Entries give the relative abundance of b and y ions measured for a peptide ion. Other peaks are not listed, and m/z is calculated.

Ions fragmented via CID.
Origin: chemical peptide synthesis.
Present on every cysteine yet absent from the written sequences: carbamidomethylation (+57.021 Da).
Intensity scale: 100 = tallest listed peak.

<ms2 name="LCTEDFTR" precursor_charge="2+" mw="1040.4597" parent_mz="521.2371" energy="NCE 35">
<mz>175.119 274.122 276.167 375.170 423.235 464.695 504.212 538.262 619.239 667.305 768.352 928.383</mz>
<intensity>1 27 3 3 8 19 4 9 4 17 100 5</intensity>
<assignment>"y1" "b2" "y2" "b3" "y3" "y7++" "b4" "y4" "b5" "y5" "y6" "y7"</assignment>
</ms2>

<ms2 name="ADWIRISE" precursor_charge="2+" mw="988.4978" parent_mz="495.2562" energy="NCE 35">
<mz>148.060 187.071 235.092 348.177 373.151 378.214 402.224 421.730 459.738 486.235 504.278 617.362 642.336 755.420 803.441 842.452 918.468</mz>
<intensity>9 12 25 12 28 2 100 27 7 61 65 47 20 37 35 37 2</intensity>
<assignment>"y1" "b2" "y2" "y3" "b3" "b6++" "y6++" "b7++" "y7++" "b4" "y4" "y5" "b5" "b6" "y6" "b7" "y7"</assignment>
</ms2>

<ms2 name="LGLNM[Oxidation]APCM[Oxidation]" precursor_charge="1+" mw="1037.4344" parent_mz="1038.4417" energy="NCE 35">
<mz>326.084 423.137 494.174 545.275 616.312 641.209 713.365 755.252 868.336 873.396 925.358</mz>
<intensity>4 100 21 3 46 11 2 15 9 19 3</intensity>
<assignment>"y2" "y3" "y4" "b5" "b6" "y5" "b7" "y6" "y7" "b8" "y8"</assignment>
</ms2>

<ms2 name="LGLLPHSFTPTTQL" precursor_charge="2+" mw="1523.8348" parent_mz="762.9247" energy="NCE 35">
<mz>260.160 284.197 361.208 397.281 462.256 559.309 564.788 582.824 621.330 631.393 633.348 660.356 677.872 697.377 706.383 718.425 807.425 865.493 894.457 966.541 1031.516 1128.568 1164.641 1241.652 1265.689</mz>
<intensity>4 9 5 7 1 64 3 3 11 15 6 25 4 42 20 5 2 33 4 100 2 43 14 3 21</intensity>
<assignment>"y2" "b3" "y3" "b4" "y4" "y5" "y10++" "b11++" "y11++" "b6" "b12++" "y6" "y12++" "b13++" "y13++" "b7" "y7" "b8" "y8" "b9" "y9" "y10" "b11" "y11" "b12"</assignment>
</ms2>

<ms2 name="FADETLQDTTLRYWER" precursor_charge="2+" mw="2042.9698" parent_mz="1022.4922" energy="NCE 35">
<mz>334.140 463.182 490.241 562.796 564.230 620.309 653.304 677.314 684.339 740.881 791.405 805.373 809.405 855.926 913.439 920.400 922.489 935.436 948.958 1124.585 1235.579 1239.612 1391.680 1554.743 1740.823 1825.871 1869.865</mz>
<intensity>1 2 3 28 1 1 15 6 1 3 28 3 2 100 12 11 2 1 7 51 1 3 10 4 5 1 18</intensity>
<assignment>"b3" "b4" "y3" "y8++" "b5" "y9++" "y4" "b6" "y10++" "y11++" "y12++" "b7" "y5" "y13++" "y14++" "b8" "y6" "b15++" "y15++" "y8" "b11" "y9" "b12" "b13" "b14" "y14" "b15"</assignment>
</ms2>

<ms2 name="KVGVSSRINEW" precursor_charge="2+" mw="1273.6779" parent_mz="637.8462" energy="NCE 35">
<mz>205.097 228.171 285.192 334.140 384.261 448.183 471.293 535.801 558.325 561.267 573.799 714.426 717.368 804.400 827.510 891.432 941.553 990.500 1047.522 1070.595 1146.590</mz>
<intensity>2 7 2 2 7 2 11 60 3 1 4 7 5 11 7 61 7 8 100 5 51</intensity>
<assignment>"y1" "b2" "b3" "y2" "b4" "y3" "b5" "b10++" "b6" "y4" "y10++" "b7" "y5" "y6" "b8" "y7" "b9" "y8" "y9" "b10" "y10"</assignment>
</ms2>

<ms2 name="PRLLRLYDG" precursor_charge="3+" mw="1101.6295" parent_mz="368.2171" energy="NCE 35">
<mz>191.066 254.161 318.719 354.130 375.261 456.793 503.296 514.306</mz>
<intensity>6 1 9 2 7 45 1 100</intensity>
<assignment>"y2" "b2" "b5++" "y3" "b6++" "b7++" "y8++" "b8++"</assignment>
</ms2>

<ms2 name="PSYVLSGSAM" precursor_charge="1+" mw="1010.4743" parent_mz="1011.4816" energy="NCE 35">
<mz>348.155 365.149 447.224 452.181 560.308 565.265 647.340 664.333 704.361 791.393 827.397 862.430</mz>
<intensity>15 3 47 6 75 43 51 12 31 59 19 100</intensity>
<assignment>"b3" "y4" "b4" "y5" "b5" "y6" "b6" "y7" "b7" "b8" "y8" "b9"</assignment>
</ms2>

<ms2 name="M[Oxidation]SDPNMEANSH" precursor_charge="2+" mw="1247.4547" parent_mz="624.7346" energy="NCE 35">
<mz>235.075 243.109 350.102 357.152 428.189 447.154 450.187 507.701 557.231 561.197 688.272 692.238 802.315 821.280 892.318 899.368 1014.395 1101.427</mz>
<intensity>24 4 32 10 19 6 15 12 35 16 10 22 4 19 6 100 26 1</intensity>
<assignment>"b2" "y2" "b3" "y3" "y4" "b4" "y8++" "y9++" "y5" "b5" "y6" "b6" "y7" "b7" "b8" "y8" "y9" "y10"</assignment>
</ms2>

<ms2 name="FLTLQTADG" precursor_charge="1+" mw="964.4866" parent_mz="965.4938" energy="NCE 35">
<mz>362.207 475.292 491.210 603.350 604.294 704.398 705.341 775.435 818.425 890.462</mz>
<intensity>5 4 11 32 13 30 14 55 1 100</intensity>
<assignment>"b3" "b4" "y5" "b5" "y6" "b6" "y7" "b7" "y8" "b8"</assignment>
</ms2>

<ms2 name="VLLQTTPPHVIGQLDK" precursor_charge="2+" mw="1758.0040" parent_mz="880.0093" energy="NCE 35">
<mz>326.244 375.224 454.302 543.819 552.314 555.350 560.304 602.838 656.398 673.388 717.391 772.456 773.933 806.956 830.475 909.515 987.562 1006.568 1086.631 1103.621 1199.715 1204.668 1305.716 1384.795 1433.775 1497.879 1612.906</mz>
<intensity>2 2 2 1 4 2 11 2 4 10 3 5 15 3 3 6 3 6 10 100 10 18 15 2 2 2 2</intensity>
<assignment>"b3" "y3" "b4" "b10++" "y10++" "b5" "y5" "y11++" "b6" "y6" "y13++" "y7" "y14++" "b15++" "y15++" "y8" "b9" "y9" "b10" "y10" "b11" "y11" "y12" "b13" "y13" "b14" "b15"</assignment>
</ms2>

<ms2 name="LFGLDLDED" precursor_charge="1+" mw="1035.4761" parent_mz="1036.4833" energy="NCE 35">
<mz>318.181 431.265 491.198 546.292 606.225 659.376 719.309 774.403 776.331 903.446 923.399</mz>
<intensity>2 5 2 45 7 39 7 66 43 100 24</intensity>
<assignment>"b3" "b4" "y4" "b5" "y5" "b6" "y6" "b7" "y7" "b8" "y8"</assignment>
</ms2>

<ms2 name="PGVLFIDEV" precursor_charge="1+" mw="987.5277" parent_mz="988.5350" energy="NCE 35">
<mz>362.156 367.234 475.240 514.302 622.308 627.386 735.392 742.413 871.456 891.482</mz>
<intensity>3 21 2 73 13 79 7 100 62 2</intensity>
<assignment>"y3" "b4" "y4" "b5" "y5" "b6" "y6" "b7" "b8" "y8"</assignment>
</ms2>